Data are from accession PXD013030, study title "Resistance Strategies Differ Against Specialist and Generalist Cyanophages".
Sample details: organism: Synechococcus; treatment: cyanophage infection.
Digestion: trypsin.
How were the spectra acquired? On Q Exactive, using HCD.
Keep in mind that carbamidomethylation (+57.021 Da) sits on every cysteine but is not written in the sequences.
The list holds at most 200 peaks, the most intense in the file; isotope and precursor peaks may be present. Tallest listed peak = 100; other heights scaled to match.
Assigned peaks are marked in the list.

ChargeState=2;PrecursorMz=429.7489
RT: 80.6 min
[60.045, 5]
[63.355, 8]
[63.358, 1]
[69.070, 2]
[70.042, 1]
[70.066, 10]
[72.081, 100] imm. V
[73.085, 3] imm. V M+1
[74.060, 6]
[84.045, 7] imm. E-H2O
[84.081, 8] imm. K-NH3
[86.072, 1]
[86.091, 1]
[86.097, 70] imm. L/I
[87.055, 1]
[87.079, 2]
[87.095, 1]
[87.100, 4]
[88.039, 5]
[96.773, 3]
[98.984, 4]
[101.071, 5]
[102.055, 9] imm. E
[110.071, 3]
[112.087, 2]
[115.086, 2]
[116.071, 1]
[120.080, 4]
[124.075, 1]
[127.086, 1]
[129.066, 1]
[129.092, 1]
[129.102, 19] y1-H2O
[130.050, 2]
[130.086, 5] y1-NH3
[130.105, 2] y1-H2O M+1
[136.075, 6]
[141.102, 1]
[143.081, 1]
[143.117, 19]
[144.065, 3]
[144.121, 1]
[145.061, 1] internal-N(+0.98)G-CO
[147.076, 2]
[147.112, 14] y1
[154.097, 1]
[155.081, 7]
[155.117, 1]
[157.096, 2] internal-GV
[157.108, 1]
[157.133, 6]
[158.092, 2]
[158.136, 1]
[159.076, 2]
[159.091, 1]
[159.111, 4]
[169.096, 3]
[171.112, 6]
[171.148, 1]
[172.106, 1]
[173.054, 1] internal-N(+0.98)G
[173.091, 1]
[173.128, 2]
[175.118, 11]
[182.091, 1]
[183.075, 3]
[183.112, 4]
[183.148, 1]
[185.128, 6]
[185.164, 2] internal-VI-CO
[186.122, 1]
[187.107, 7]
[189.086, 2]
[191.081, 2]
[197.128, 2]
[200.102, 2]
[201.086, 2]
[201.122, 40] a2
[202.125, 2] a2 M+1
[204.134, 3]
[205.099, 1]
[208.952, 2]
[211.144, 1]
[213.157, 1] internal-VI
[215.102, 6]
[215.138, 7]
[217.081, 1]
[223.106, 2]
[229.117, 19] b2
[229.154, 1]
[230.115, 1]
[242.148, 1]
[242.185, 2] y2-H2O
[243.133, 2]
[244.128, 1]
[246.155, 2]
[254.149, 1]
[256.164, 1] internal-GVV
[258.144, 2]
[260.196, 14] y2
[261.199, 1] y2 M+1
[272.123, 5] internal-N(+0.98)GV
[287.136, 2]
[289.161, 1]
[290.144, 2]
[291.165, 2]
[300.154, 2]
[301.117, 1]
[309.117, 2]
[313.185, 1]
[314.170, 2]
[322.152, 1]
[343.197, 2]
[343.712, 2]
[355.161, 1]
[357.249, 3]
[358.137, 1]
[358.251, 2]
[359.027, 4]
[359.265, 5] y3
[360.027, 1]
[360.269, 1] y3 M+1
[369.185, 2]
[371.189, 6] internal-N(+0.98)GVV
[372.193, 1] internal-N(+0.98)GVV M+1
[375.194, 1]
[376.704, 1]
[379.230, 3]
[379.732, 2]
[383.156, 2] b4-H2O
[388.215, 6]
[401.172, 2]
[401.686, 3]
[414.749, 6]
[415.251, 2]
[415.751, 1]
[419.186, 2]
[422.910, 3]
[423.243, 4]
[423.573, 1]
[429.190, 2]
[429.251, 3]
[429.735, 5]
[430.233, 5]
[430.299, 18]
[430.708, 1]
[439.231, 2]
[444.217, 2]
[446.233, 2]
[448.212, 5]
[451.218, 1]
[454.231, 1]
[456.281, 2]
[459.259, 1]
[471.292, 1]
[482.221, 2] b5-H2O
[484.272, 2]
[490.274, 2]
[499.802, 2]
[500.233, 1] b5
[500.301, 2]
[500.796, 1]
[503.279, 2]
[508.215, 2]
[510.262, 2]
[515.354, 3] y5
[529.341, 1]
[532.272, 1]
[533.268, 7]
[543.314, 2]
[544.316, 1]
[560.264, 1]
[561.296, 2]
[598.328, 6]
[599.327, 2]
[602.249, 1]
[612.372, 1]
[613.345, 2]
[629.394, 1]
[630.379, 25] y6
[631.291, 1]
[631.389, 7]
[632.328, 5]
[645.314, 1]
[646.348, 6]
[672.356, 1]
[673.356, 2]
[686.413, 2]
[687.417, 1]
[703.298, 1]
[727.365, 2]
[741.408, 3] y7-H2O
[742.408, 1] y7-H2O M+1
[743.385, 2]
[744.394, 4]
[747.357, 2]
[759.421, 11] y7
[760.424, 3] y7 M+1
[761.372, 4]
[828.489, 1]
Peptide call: VEN(+0.98)GVVIK
Probability: 0.99
Modified residues: deamidation on N3
Calculated monoisotopic mass: 857.4858 Da
Bonds covered: 6 of 7
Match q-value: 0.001
Precursor neutral mass: 857.483 Da